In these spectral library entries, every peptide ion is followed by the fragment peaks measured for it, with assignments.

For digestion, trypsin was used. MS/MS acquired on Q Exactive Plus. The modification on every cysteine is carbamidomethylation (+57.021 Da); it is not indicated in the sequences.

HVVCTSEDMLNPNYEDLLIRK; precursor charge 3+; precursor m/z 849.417
181.071 ... 15
209.139 ... 4 = a2
212.102 ... 5 = internal NP
220.438 ... 2
235.119 ... 2
237.134 ... 5 = b2
252.145 ... 3
263.112 ... 3
263.138 ... 2
280.139 ... 20
303.213 ... 5 = y2
332.107 ... 2 = internal SED
332.207 ... 2
348.201 ... 6
350.218 ... 2
393.221 ... 4
416.299 ... 2 = y3
479.204 ... 2
504.208 ... 2 = internal PNYE
529.379 ... 3 = y4
560.280 ... 2
571.322 ... 2
619.230 ... 2 = internal PNYED
622.341 ... 3 = y10-17^2+
642.465 ... 5 = y5
666.293 ... 2 = b6-18
757.487 ... 6 = y6
780.289 ... 2
795.328 ... 2
805.397 ... 3
810.433 ... 3
835.071 ... 3
845.438 ... 2
879.360 ... 2
885.377 ... 7
886.521 ... 10 = y7
911.354 ... 5
928.379 ... 20 = b8
932.480 ... 2
975.972 ... 3
992.437 ... 2
1016.415 ... 8
1031.427 ... 2 = a9
1042.411 ... 3
1049.595 ... 8 = y8
1059.419 ... 9 = b9
1070.020 ... 2
1132.606 ... 3
1133.594 ... 3
1163.640 ... 6 = y9
1172.503 ... 3 = b10
1243.646 ... 2
1260.689 ... 100 = y10
1286.556 ... 3 = b11
1357.705 ... 11 = y11-17
1374.738 ... 28 = y11
1386.727 ... 2
1487.824 ... 3 = y12
1961.017 ... 8
2154.003 ... 13
2267.095 ... 17
2365.159 ... 7
2503.231 ... 8
2548.271 ... 6
Certainty: 99%

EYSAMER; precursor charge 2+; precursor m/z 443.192
70.066 ... 13
72.081 ... 6
84.045 ... 7 = imm(E-18)
84.081 ... 4
86.097 ... 11
97.251 ... 3
102.055 ... 7 = a1
104.053 ... 5 = imm(M)
107.050 ... 3
110.071 ... 3
112.087 ... 8 = imm(R-17)
113.071 ... 2
120.081 ... 2
129.102 ... 6
131.081 ... 16 = internal SA-28
136.066 ... 4
136.076 ... 34 = imm(Y)
153.065 ... 3
158.092 ... 3 = y1-17
159.076 ... 10 = internal SA
159.112 ... 4
175.119 ... 27 = y1
178.053 ... 4
183.124 ... 7
186.087 ... 4
187.106 ... 2
187.144 ... 3
199.108 ... 2
202.085 ... 3
218.105 ... 3
220.097 ... 3
227.102 ... 3
247.107 ... 59
257.125 ... 4
265.118 ... 48 = a2
269.123 ... 4
275.102 ... 14 = b2-18
280.091 ... 4
287.134 ... 3 = y2-17
293.112 ... 3 = b2
304.161 ... 25 = y2
326.066 ... 4
344.123 ... 12
357.110 ... 5
362.133 ... 18 = b3-18
376.149 ... 2
377.542 ... 2
378.629 ... 6
387.165 ... 16
399.635 ... 7
415.159 ... 10
418.174 ... 4 = y3-17
433.169 ... 3 = b4-18
435.201 ... 76 = y3
485.231 ... 2
506.238 ... 42 = y4
531.234 ... 7
569.174 ... 5
575.257 ... 5 = y5-18
593.270 ... 100 = y5
595.264 ... 3
756.331 ... 2 = y6
786.412 ... 2
819.399 ... 2
Certainty: 99%

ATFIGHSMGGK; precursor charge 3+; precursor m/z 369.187
78.908 ... 4
79.125 ... 5
84.045 ... 8
84.081 ... 13 = imm(K-17)
86.097 ... 82 = imm(L/I)
87.056 ... 8
97.257 ... 5
100.076 ... 30
101.071 ... 5
102.092 ... 6
110.060 ... 11
110.071 ... 9 = imm(H)
120.073 ... 6
120.081 ... 69 = imm(F)
127.087 ... 10
129.102 ... 20 = y1-18
130.065 ... 7
130.087 ... 5 = y1-17
132.081 ... 6
137.993 ... 5
145.097 ... 32 = a2
147.113 ... 10 = y1
155.081 ... 5 = b2-18
159.091 ... 19
170.061 ... 31
173.092 ... 15 = b2
175.119 ... 18
178.053 ... 20
187.108 ... 35 = y2-17
195.087 ... 9 = internal GH
221.128 ... 22 = internal TF-28
231.112 ... 11 = y5-18^2+
233.164 ... 37
249.124 ... 7 = internal TF
261.157 ... 10 = y3
262.151 ... 10
275.171 ... 6
278.088 ... 14
308.647 ... 14 = y6^2+
327.078 ... 17
328.154 ... 7 = y7-18^2+
334.150 ... 9
359.168 ... 8
360.177 ... 15
361.853 ... 6
376.192 ... 16
392.194 ... 7 = y4
449.715 ... 6
479.223 ... 31 = y5
524.243 ... 26
550.300 ... 23
616.288 ... 11 = y6
673.308 ... 100 = y7
726.641 ... 6
738.943 ... 5
786.388 ... 8
786.394 ... 29 = y8
993.504 ... 6
Certainty: 99%

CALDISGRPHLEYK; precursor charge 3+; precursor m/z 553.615
120.081 ... 16
129.102 ... 22 = y1-18
130.065 ... 8
130.086 ... 10 = y1-17
133.043 ... 16 = a1
136.076 ... 27 = imm(Y)
141.065 ... 17
147.112 ... 21 = y1
158.092 ... 6
159.092 ... 27
163.770 ... 6
173.128 ... 7 = internal IS-28
175.119 ... 12
176.020 ... 6
178.053 ... 19
185.165 ... 6
186.087 ... 6
187.053 ... 13
201.123 ... 12 = internal IS
201.882 ... 6
204.081 ... 63 = a2
209.140 ... 8
210.025 ... 16
212.041 ... 8
221.474 ... 7
228.133 ... 6
229.118 ... 11 = internal LD
232.074 ... 39 = b2
246.155 ... 9
269.149 ... 7
270.152 ... 8
270.184 ... 6
310.143 ... 8
310.175 ... 43 = y2
338.150 ... 6
341.184 ... 7
345.159 ... 12 = b3
368.217 ... 13
369.222 ... 18
391.189 ... 7
446.208 ... 16
460.184 ... 12 = b4
482.313 ... 6
503.255 ... 6
525.275 ... 9
543.790 ... 14 = y9^2+
547.942 ... 14 = precursor-17^3+
559.800 ... 6
560.279 ... 25
646.350 ... 13
733.380 ... 23
754.354 ... 15
759.395 ... 6
786.412 ... 8 = y6
798.159 ... 7
876.475 ... 10
929.445 ... 7
1005.519 ... 6
1087.237 ... 6
1118.602 ... 8
1199.656 ... 29 = y10
1314.674 ... 69 = y11
1427.768 ... 100 = y12
1498.800 ... 31 = y13
Certainty: 99%

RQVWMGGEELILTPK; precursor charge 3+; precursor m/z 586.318
129.102 ... 6 = y1-18
130.065 ... 6
130.086 ... 5 = y1-17
136.076 ... 4
147.113 ... 9 = y1
159.078 ... 4 = internal GE-28
159.092 ... 12 = imm(W)
175.119 ... 6
187.071 ... 7 = internal GE
187.086 ... 4
199.181 ... 7 = internal LI-28
215.139 ... 6 = internal LT
226.082 ... 5 = internal GGE-18
227.175 ... 7 = internal LI
243.134 ... 8 = internal EL
244.092 ... 12 = internal GGE
244.165 ... 35 = y2
259.093 ... 4 = internal EE
262.150 ... 5
285.659 ... 4 = b4^2+
301.187 ... 6
313.182 ... 5
345.213 ... 32 = y3
356.242 ... 4 = a3
357.177 ... 4
373.136 ... 4 = internal GGEE
375.233 ... 6
384.236 ... 26 = b3
440.285 ... 8 = y4-18
446.270 ... 5
458.296 ... 18 = y4
503.293 ... 29
541.382 ... 6
542.322 ... 11 = a4
569.378 ... 41
570.308 ... 35 = b4
571.387 ... 23 = y5
572.302 ... 4
584.341 ... 5
590.325 ... 50
608.329 ... 8
654.466 ... 9
673.361 ... 5 = a5
682.460 ... 100
683.348 ... 6 = b5-18
701.353 ... 27 = b5
719.365 ... 16
758.375 ... 13 = b6
767.550 ... 9
795.545 ... 42
813.514 ... 14 = y7
815.391 ... 34 = b7
833.409 ... 33
924.583 ... 22
927.432 ... 6
944.435 ... 18 = b8
945.431 ... 27
962.453 ... 20
1038.620 ... 4
1040.485 ... 6
1056.590 ... 20 = y10
1073.481 ... 34 = b9
1075.507 ... 9
1186.570 ... 18 = b10
Certainty: 99%

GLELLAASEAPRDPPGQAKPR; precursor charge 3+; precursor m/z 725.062
159.092 ... 67
162.087 ... 6
171.079 ... 6
171.113 ... 12 = b2
174.209 ... 6
175.120 ... 10 = y1
183.034 ... 6
185.165 ... 10
186.088 ... 12
187.087 ... 14
190.513 ... 6
190.756 ... 7
210.025 ... 13
215.139 ... 7
240.095 ... 7
243.133 ... 11
246.156 ... 12
247.108 ... 7
265.116 ... 9
273.119 ... 14
293.112 ... 9
300.155 ... 11 = b3
323.143 ... 8
358.206 ... 8
366.152 ... 15
413.238 ... 7 = b4
416.127 ... 34
426.241 ... 7
433.152 ... 18
453.183 ... 9
457.704 ... 6
461.181 ... 17
479.188 ... 11
503.260 ... 9
506.210 ... 10
520.724 ... 8
524.222 ... 13
560.279 ... 83
568.310 ... 10
607.256 ... 17
609.840 ... 12 = y11^2+
611.305 ... 15
625.267 ... 12
645.359 ... 9 = y12^2+
659.347 ... 30
664.273 ... 7
675.319 ... 7
690.294 ... 23
708.300 ... 10
709.302 ... 12
710.408 ... 10
715.403 ... 39
850.484 ... 20 = y8
871.374 ... 7
895.396 ... 9
1033.565 ... 10
1185.515 ... 45
1348.547 ... 8
1505.780 ... 22 = y14
1551.170 ... 9
1576.816 ... 42 = y15
1647.852 ... 100 = y16
1760.933 ... 51 = y17
1874.026 ... 22 = y18
Certainty: 99%